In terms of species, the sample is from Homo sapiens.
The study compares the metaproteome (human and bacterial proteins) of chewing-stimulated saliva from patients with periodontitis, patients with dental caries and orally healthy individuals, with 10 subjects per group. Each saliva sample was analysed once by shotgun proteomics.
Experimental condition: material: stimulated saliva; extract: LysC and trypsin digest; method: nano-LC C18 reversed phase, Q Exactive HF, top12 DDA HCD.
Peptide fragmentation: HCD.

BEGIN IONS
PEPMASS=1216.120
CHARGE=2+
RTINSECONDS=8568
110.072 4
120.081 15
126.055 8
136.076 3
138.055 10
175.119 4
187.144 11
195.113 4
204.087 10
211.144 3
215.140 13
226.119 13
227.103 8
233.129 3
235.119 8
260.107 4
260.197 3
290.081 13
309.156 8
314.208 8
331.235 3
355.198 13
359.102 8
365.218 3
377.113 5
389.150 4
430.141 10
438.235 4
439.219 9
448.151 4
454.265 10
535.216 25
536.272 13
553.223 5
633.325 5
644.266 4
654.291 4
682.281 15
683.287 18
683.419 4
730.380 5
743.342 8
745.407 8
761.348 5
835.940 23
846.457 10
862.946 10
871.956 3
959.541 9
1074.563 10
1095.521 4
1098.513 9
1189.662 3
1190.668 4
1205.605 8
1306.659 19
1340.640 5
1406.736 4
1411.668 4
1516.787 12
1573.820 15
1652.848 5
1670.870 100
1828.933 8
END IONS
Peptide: TLVC(cam)ESAPGPITMDLTGDLEALK
ID confidence: probable
PTMs: carbamidomethylation on C4
Molecular formula: C104H175N25O37S2
Theoretical neutral mass: 2430.2022 Da
Share of listed intensity explained: 57%
Observed mass: 2430.225 Da
Stretches of unproven order: T1-L2, C4-E5, S6-A7, P10-I11, G17-E20, L22-K23
Fragment annotation:
1670.870: y16+
835.940: y16++
1306.659: y12+
1573.820: y15+
215.140: b2+
226.119: int(APG)
290.081: int(C(cam)E)
1516.787: y14+
187.144: a2+
1074.563: y10+
862.946: y17-NH3++
846.457: y8+
959.541: y9+
1828.933: y18+
314.208: b3+
1205.605: y11+
745.407: y7+
359.102: int(C(cam)ES-H2O)
743.342: b7-H2O+
377.113: int(C(cam)ES)
761.348: b7+
1652.848: y16-H2O+
389.150: int(VC(cam)E)
448.151: int(C(cam)ESA)
260.107: int(VC(cam))
331.235: y3+
365.218: int(PGPI)
211.144: int(PI)
260.197: y2+